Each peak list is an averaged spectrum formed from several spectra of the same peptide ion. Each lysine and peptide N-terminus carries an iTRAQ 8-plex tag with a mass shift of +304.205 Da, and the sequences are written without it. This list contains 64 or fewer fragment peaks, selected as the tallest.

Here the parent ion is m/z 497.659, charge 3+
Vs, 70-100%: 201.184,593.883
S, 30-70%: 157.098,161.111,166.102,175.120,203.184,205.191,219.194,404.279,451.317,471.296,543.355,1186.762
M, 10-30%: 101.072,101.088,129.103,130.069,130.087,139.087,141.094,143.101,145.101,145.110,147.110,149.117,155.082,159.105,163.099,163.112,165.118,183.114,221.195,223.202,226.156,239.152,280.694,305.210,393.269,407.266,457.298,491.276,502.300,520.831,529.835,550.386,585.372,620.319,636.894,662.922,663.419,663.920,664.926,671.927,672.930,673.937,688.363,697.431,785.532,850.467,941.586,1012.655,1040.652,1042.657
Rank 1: VRPGVQVK, almost certain
PTMs: only the fixed ones
Calculated mass: 1489.9554 Da
Bonds covered: 5 of 7
Explained peaks: y_1 (451.32), y_2 (550.39), b_1 (404.28), b_2++ (280.69), b_5++ (407.27), b_6 (941.59), b_6++ (471.30), b_7 (1040.65), b_7++ (520.83), b_2-NH3 (543.36), b_4-NH3 (697.43), a_7 (1012.66), imm. Q (101.07), whole tag (305.21)

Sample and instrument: Sample from Escherichia coli. Ions fragmented via HCD.